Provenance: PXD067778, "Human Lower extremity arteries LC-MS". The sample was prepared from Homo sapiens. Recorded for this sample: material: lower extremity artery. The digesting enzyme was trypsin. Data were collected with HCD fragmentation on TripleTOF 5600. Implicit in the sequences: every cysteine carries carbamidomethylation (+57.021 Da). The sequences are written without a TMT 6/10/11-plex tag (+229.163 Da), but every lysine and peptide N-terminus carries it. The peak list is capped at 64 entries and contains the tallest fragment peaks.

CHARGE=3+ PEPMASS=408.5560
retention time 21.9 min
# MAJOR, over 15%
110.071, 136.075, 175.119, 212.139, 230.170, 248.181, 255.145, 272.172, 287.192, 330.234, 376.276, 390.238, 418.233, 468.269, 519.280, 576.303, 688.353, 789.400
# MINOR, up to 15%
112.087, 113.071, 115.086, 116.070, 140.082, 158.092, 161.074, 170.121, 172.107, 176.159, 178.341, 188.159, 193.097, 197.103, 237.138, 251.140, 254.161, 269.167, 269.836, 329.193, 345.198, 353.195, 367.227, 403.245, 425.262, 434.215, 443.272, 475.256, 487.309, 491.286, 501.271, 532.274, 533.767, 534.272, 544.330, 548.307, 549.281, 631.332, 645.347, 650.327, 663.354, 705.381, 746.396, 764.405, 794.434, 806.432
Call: GMTGYGRPR
Estimated probability: 0.99
Formula: C49[13C]4H87N16[15N]O14S
Calculated mass: 1222.6444 Da
Explained intensity: 60%
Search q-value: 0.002
Source protein: Transgelin (TAGLN, Q01995)
Protein positions: 189-197
Measured neutral mass: 1222.646 Da
Cleavage: one end was not made by the enzyme
Peaks accounted for:
  112.087 R-NH3 immonium
  136.075 Y immonium
  158.092 y1-NH3
  175.119 y1
  230.170 tag ion
  254.161 y2-H2O
  255.145 y2-NH3
  272.172 y2
  287.192 b1
  353.195 y6++
  390.238 a2
  418.233 b2
  434.215 int GYGR
  468.269 y4-NH3
  491.286 a3
  501.271 b3-H2O
  519.280 b3
  548.307 a4
  576.303 b4
  631.332 y5-NH3
  688.353 y6-NH3
  705.381 y6
  789.400 y7-NH3
  806.432 y7